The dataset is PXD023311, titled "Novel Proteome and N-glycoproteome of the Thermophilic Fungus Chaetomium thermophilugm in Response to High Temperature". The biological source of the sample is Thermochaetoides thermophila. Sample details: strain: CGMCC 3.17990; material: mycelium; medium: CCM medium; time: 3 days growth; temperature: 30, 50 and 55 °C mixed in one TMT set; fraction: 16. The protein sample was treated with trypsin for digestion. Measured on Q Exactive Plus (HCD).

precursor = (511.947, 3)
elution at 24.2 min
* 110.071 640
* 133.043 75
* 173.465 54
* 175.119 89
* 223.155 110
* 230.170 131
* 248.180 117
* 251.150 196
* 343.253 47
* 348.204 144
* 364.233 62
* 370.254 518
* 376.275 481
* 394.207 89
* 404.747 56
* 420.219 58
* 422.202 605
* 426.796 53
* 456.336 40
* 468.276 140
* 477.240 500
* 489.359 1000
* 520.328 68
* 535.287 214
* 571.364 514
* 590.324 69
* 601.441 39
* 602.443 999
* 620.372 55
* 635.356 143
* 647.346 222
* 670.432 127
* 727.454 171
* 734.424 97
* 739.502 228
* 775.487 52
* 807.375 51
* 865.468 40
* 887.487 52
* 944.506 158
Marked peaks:
175.12: y1 +R
420.22: y4 +GTS
477.24: y5 +G
590.32: y6 +L
647.35: y7 +G
807.38: y8 +C(cam)
343.25: b1 +(tmt)-I
456.34: b2 +L
571.36: b3 +D
670.43: b4 +V
727.45: b5 +G
887.49: b6 +C(cam)
944.51: b7 +G
133.04: immonium C(cam)
230.17: tag ion
Putative peptide: (tmt)-ILDVGC(cam)GLGGTSR (99%)
Modified residues: a TMT 6/10/11-plex tag on the N-terminus and carbamidomethylation on C6
Molecular formula: C61[13C]4H113N18[15N]O21S
Calculated monoisotopic mass: 1532.8184 Da
Matched intensity: 27%
Backbone bonds with an ion: 10 of 12
Precursor neutral mass: 1532.819 Da
Residues whose order the peaks leave open: G10-S12